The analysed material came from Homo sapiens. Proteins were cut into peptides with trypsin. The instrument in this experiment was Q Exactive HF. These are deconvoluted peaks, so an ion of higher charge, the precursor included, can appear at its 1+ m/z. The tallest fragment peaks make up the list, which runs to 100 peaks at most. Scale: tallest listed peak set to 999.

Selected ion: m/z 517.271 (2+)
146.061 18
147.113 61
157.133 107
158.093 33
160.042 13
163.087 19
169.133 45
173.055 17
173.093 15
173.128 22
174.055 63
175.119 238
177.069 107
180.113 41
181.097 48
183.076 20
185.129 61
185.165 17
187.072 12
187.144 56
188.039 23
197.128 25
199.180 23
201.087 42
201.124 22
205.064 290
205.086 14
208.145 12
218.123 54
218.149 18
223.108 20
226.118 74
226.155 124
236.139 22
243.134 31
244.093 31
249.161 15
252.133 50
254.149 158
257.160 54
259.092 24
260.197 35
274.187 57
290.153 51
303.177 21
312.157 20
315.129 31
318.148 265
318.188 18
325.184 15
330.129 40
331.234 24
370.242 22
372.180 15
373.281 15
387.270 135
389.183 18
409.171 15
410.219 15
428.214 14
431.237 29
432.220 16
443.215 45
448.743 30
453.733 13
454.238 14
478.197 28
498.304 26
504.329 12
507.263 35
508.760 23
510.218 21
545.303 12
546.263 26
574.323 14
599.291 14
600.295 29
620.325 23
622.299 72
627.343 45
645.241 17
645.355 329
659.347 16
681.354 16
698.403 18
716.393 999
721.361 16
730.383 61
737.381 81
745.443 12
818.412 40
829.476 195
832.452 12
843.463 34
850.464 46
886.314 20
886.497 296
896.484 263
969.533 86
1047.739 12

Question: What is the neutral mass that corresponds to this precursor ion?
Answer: M = (m/z − 1.00728) × 2 = 1032.527 Da.

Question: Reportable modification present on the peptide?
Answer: Yes, specifically oxidation on M1.

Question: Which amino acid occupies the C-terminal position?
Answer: Lysine, i.e. K.

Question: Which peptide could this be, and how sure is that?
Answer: M[Oxidation]VAAANEIAK 99%

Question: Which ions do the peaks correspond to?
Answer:
* 147.11 = y1 +K
* 218.15 = y2 +A
* 331.23 = y3 +I
* 574.32 = y5 +NE
* 645.36 = y6 +A
* 716.39 = y7 +A
* 886.50 = y9 +VA
* 318.15 = b3 +M[Oxidation]VA
* 389.18 = b4 +A
* 201.12 = y2-NH3
* 627.34 = y6-H2O
* 254.15 = b3-CH4SO
* 325.18 = b4-CH4SO
* 290.15 = a3
* 508.76 = parent-NH3^2+
* 315.13 = internal ANE
* 428.21 = internal ANEI

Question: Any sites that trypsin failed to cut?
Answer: None present.